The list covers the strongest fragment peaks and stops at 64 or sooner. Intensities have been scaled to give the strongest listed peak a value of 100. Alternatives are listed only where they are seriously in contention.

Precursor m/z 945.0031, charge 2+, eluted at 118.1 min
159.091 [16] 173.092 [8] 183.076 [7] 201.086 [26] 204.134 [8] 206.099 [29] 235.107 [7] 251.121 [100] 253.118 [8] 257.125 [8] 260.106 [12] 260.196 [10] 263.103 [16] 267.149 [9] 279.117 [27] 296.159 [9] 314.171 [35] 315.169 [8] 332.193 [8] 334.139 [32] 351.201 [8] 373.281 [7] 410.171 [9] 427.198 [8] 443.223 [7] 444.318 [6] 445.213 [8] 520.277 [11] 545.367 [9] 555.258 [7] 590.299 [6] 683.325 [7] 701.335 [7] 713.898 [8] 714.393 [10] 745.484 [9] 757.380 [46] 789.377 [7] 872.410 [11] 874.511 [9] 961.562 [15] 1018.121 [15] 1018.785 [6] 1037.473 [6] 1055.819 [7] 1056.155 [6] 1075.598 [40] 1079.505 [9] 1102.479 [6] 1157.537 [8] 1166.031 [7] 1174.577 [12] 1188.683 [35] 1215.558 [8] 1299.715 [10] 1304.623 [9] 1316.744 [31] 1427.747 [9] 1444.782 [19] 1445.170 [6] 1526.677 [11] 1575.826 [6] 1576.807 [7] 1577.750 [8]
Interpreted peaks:
- 260.196: y2+ +LK
- 373.281: y3+ +L
- 444.318: y4+ +A
- 545.367: y5+ +T
- 745.484: y7+ +SL
- 874.511: y8+ +E
- 961.562: y9+ +S
- 1075.598: y10+ +N
- 1188.683: y11+ +L
- 1316.744: y12+ +Q
- 1444.782: y13+ +Q
- 1575.826: y14+ +M
- 201.086: b2+ +EA
- 314.171: b3+ +L
- 445.213: b4+ +M
- 701.335: b6+ +QQ
- 1299.715: y12-NH3+
- 713.898: y13-H2O++
- 714.393: y13-NH3++
- 183.076: b2-H2O+
- 296.159: b3-H2O+
- 427.198: b4-H2O+
- 555.258: b5-H2O+
- 683.325: b6-H2O+
- 173.092: a2+
- 257.125: internal-QQ
- 260.106: internal-MQ
- 443.223: internal-QLNS
Call: EALMQQLNSESLTALLK - 0.99
Elemental formula: C81H141N21O28S
Error: -3.1 ppm
Matched intensity: 42%
Bonds covered: 13 of 16
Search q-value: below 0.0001

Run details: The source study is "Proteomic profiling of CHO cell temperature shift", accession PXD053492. Organism: Cricetulus griseus. The sample: strain: CHO-K1 (monoclonal antibody producing); material: cells; medium: SFM-II; treatment: temperature shift to 31 °C. For digestion, trypsin was used. Instrument used: Orbitrap Eclipse. Fragmentation used: HCD.